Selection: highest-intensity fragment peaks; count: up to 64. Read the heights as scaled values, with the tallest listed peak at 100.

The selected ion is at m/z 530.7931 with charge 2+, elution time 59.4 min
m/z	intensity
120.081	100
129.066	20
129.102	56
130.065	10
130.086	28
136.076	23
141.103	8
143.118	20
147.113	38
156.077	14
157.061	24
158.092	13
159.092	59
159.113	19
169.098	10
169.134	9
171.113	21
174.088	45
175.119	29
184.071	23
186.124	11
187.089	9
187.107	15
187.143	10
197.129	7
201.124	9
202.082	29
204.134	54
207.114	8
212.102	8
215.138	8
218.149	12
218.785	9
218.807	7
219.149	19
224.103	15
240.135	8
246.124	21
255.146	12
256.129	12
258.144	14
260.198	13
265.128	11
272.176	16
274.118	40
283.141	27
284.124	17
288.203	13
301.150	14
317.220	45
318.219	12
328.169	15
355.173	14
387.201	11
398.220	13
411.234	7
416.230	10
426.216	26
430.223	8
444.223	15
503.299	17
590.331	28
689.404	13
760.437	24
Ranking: {"NSVAVSWIGK": 0.99}
Theoretical neutral mass: 1059.5713 Da | Share of listed intensity explained: 46% | Cleavages seen: 8 of 9 | Organism: Proteus mirabilis | Precursor neutral mass: 1059.572 Da
Peak labels:
mz,ion
129.102,y(1)-H2O+
130.086,y(1)-NH3+
147.113,y(1)+
159.092,immonium W
174.088,a(2)+
184.071,b(2)-H2O+
186.124,y(2)-H2O+
187.107,y(2)-NH3+
202.082,b(2)+
204.134,y(2)+
240.135,internal SVA-H2O
258.144,internal SVA
283.141,b(3)-H2O+
284.124,b(3)-NH3+
301.150,b(3)+
317.220,y(3)+
387.201,internal SWI
444.223,internal AVSW
503.299,y(4)+
590.331,y(5)+
689.404,y(6)+
760.437,y(7)+

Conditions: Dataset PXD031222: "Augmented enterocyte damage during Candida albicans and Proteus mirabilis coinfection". The study's record names Candida albicans and Proteus mirabilis HI4320. Experimental condition: strain: HI4320; medium: KBM cell culture medium; treatment: none (unconditioned medium); time: 5 h. The protease used was trypsin. Data were collected on Q Exactive HF.